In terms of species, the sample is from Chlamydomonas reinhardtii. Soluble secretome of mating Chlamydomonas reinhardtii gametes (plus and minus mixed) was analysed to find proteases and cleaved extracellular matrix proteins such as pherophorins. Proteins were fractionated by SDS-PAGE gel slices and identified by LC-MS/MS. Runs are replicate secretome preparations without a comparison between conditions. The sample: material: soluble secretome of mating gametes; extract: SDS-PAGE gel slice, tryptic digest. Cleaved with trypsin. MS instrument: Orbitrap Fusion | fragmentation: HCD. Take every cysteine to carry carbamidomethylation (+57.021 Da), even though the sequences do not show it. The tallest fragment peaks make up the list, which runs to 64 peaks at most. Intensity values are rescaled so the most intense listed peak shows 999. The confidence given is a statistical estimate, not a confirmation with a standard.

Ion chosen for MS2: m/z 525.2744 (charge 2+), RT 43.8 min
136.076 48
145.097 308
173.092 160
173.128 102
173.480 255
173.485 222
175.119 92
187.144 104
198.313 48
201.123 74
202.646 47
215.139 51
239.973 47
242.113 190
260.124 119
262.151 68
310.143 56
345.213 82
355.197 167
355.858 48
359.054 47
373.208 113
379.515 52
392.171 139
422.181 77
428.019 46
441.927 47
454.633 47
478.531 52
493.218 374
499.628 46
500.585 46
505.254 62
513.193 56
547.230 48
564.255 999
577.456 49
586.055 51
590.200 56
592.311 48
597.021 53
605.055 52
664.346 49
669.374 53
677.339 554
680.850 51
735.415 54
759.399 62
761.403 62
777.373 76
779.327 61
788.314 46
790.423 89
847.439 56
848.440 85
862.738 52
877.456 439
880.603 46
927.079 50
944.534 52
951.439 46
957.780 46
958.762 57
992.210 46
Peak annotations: 564.255 [y5], 677.339 [y6], 877.456 [y8], 493.218 [y4], 145.097 [a2], 242.113 [b3-H2O], 355.197 [b4-H2O], 173.092 [b2], 260.124 [b3], 373.208 [b4], 173.128 [internal SL-CO], 175.119 [y1], 790.423 [y7], 345.213 [a4], 422.181 [y3], 201.123 [internal SL], 547.230 [y5-NH3]
Hits:
  TASLIAASCR (very strong, 99%)
Chemical formula: C42H76N14O15S; Monoisotopic mass: 1048.5335 Da; Intensity explained: 57%; Source protein: Uncharacterized protein (CHLRE_13g565650v5, A8HRQ4); Residues: 246-255; Species: Chlamydomonas reinhardtii; Neutral mass: 1048.534 Da